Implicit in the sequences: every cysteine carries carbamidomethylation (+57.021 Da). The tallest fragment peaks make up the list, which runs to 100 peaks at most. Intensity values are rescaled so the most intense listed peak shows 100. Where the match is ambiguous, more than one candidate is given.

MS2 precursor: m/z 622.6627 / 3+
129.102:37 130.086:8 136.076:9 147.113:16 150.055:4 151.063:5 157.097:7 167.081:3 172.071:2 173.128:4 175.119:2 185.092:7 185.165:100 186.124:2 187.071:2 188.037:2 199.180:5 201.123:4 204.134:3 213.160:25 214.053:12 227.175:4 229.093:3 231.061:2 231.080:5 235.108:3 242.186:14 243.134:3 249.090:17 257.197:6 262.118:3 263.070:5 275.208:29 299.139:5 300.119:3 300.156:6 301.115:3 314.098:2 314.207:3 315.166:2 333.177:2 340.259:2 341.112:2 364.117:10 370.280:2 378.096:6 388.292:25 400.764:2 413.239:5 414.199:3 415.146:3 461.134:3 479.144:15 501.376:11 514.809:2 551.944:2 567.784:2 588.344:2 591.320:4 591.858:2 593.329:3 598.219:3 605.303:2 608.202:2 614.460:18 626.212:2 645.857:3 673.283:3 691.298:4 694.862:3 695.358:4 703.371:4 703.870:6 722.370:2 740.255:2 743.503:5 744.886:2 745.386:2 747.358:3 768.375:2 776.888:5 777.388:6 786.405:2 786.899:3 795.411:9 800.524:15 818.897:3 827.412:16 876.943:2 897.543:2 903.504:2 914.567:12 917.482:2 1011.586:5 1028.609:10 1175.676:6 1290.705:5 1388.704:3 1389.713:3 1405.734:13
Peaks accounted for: 129.102 = y1-H2O; 130.086 = y1-NH3; 147.113 = y1; 172.071 = internal-NG; 173.128 = internal-VT-CO; 185.165 = a2; 187.071 = internal-GE; 199.180 = internal-LI-CO; 201.123 = internal-VT; 213.160 = b2; 227.175 = internal-LI; 229.093 = internal-NN; 231.061 = internal-DD; 231.080 = internal-TM(+15.99)-H2O; 242.186 = internal-IK; 243.134 = internal-EL; 249.090 = internal-TM(+15.99); 257.197 = y2-H2O; 262.118 = internal-FN; 263.070 = internal-M(+15.99)D; 275.208 = y2; 300.156 = internal-GEL; 301.115 = internal-NGE; 314.207 = b3; 340.259 = internal-LII; 364.117 = internal-TM(+15.99)D; 370.280 = y3-H2O; 378.096 = internal-M(+15.99)DD; 388.292 = y3; 400.764 = y7^2; 413.239 = internal-GELI; 414.199 = internal-NGEL; 479.144 = internal-TM(+15.99)DD; 501.376 = y4; 514.809 = y9^2; 551.944 = y14^3; 588.344 = y10^2; 614.460 = y5; 645.857 = y11^2; 673.283 = b6-H2O; 691.298 = b6; 694.862 = y12-NH3^2; 695.358 = y12-NH3^2+i; 703.371 = y12^2; 703.870 = y12^2+i; 743.503 = y6; 744.886 = y13-CH4SO^2; 745.386 = y13-CH4SO^2+i; 768.375 = y13-NH3^2; 776.888 = y13^2; 777.388 = y13^2+i; 795.411 = y14-CH4SO^2; 800.524 = y7; 818.897 = y14-NH3^2; 827.412 = y14^2; 876.943 = y15^2; 897.543 = y8-NH3; 914.567 = y8; 1011.586 = y9-NH3; 1028.609 = y9; 1175.676 = y10; 1290.705 = y11; 1388.704 = y12-NH3; 1389.713 = y12-NH3+i; 1405.734 = y12
Best hit: LVTM(+15.99)DDFNNGELIIKK, probability 99%
PTMs: oxidation on M4
Chemical formula: C82H136N20O27S
Calculated mass: 1864.9605 Da
Bond coverage: 15 of 15
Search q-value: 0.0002
Protein: Tyrosine--tRNA ligase (tyrS, A3DDC9)
Order not fixed by the main ion series: none

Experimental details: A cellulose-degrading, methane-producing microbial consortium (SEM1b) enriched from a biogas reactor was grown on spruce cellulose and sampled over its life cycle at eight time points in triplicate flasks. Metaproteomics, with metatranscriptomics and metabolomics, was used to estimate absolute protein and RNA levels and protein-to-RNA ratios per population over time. Sample conditions: organism: SEM1b microbial consortium (Ruminiclostridium thermocellum, Coprothermobacter proteolyticus, Methanothermobacter thermautotrophicus and others); material: cells from culture; medium: spruce cellulose medium; time: 23 h. The peptides come from proteins digested with trypsin. Acquired on Q Exactive with HCD.